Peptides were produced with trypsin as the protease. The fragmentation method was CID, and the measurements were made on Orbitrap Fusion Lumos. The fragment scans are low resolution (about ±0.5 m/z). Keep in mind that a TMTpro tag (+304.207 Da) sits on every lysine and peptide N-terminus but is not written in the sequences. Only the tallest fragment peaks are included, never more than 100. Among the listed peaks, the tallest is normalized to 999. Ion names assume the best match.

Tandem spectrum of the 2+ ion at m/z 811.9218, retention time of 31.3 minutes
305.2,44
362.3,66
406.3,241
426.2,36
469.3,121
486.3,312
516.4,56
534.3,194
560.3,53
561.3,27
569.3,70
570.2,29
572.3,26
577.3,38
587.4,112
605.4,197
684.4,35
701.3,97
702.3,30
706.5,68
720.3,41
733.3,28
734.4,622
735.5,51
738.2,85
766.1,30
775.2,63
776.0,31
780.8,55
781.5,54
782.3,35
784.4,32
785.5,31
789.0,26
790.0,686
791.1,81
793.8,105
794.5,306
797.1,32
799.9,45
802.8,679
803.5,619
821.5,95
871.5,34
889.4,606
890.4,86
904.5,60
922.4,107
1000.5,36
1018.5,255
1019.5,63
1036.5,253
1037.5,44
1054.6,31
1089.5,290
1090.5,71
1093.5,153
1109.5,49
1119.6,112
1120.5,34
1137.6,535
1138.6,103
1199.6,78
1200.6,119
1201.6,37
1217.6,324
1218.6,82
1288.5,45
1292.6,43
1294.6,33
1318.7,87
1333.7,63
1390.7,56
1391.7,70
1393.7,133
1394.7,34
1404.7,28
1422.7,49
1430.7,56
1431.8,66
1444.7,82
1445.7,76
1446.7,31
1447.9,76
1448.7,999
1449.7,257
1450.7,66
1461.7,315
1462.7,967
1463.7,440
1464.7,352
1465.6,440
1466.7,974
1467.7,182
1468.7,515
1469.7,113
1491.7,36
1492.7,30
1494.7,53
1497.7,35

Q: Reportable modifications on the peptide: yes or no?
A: The answer is no.

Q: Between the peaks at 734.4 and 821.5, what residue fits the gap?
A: Gap of 87.1 observed, consistent with residue mass 87.0 for serine (S).

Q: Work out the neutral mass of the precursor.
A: First m/z − 1.00728, then × 2: 1621.829 Da.

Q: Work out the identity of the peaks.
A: 486.3 -> y(4) | 701.3 -> y(6) +NT | 889.4 -> y(8) +ST | 1018.5 -> y(9) +E | 1089.5 -> y(10) +A | 1217.6 -> y(11) +Q | 406.3 -> b(1) +T | 534.3 -> b(2) +Q | 605.4 -> b(3) +A | 734.4 -> b(4) +E | 821.5 -> b(5) +S | 922.4 -> b(6) +T | 1036.5 -> b(7) +N | 1137.6 -> b(8) +T | 1333.7 -> b(10) +PV | 1448.7 -> b(11) +D | 469.3 -> y(4)-NH3 | 569.3 -> y(5)-H2O | 684.4 -> y(6)-NH3 | 784.4 -> y(7)-H2O | 1000.5 -> y(9)-H2O | 1199.6 -> y(11)-H2O | 1200.6 -> y(11)-NH3 | 516.4 -> b(2)-H2O | 904.5 -> b(6)-H2O | 1119.6 -> b(8)-H2O | 1430.7 -> b(11)-H2O | 1431.8 -> b(11)-NH3 | 577.3 -> a(3) | 706.5 -> a(4) | 1109.5 -> a(8) | 587.4 -> y(5) or b(3)-H2O | 802.8 -> prec-H2O²⁺ | 702.3 -> y(6) 13C | 735.5 -> b(4) 13C | 890.4 -> y(8) 13C | 1037.5 -> b(7) 13C | 1090.5 -> y(10) 13C | 1138.6 -> b(8) 13C | 1201.6 -> y(11)-NH3 13C | 1218.6 -> y(11) 13C | 1449.7 -> b(11) 13C

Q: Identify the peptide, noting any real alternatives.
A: TQAESTNTPVDR
Confidence: 99%

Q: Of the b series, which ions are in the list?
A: b1, b2, b3, b4, b5, b6, b7, b8, b10 and b11.

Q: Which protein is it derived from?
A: Protein 4.1 homolog (cora, Q9V8R9), residues 337 to 348; the same sequence is also encoded elsewhere (other genes: 1).

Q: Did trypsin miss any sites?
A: Missed sites: 0.